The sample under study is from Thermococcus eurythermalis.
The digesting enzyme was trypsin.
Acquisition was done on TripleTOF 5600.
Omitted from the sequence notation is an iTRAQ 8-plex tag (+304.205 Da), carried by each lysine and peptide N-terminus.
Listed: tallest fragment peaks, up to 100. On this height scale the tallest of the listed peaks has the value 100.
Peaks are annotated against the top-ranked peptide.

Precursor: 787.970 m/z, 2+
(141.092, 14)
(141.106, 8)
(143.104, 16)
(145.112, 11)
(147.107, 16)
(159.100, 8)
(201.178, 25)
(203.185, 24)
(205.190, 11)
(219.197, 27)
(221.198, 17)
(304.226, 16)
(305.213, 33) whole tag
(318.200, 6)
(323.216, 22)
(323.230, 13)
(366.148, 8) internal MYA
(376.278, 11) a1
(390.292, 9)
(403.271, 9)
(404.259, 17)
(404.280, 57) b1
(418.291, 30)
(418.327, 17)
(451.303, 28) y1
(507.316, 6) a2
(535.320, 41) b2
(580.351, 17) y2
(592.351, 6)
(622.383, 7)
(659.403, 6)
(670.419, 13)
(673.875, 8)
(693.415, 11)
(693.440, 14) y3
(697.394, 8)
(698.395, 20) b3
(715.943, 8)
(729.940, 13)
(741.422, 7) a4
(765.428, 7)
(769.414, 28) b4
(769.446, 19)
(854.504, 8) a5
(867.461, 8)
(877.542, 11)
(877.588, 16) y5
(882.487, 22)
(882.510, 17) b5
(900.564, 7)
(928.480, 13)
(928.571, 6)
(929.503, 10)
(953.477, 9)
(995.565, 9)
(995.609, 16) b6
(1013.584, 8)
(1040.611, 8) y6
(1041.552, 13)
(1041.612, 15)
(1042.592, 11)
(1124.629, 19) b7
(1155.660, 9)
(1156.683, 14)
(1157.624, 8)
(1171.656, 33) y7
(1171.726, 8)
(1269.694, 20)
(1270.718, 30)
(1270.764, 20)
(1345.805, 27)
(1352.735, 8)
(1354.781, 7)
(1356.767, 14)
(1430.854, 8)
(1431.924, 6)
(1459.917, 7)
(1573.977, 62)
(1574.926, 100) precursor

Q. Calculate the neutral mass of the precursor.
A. Using (m/z − 1.00728) × 2, the mass is 1573.925 Da.

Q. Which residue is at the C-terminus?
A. Lysine (K).

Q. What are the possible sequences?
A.
- VMYAILEK, 0.99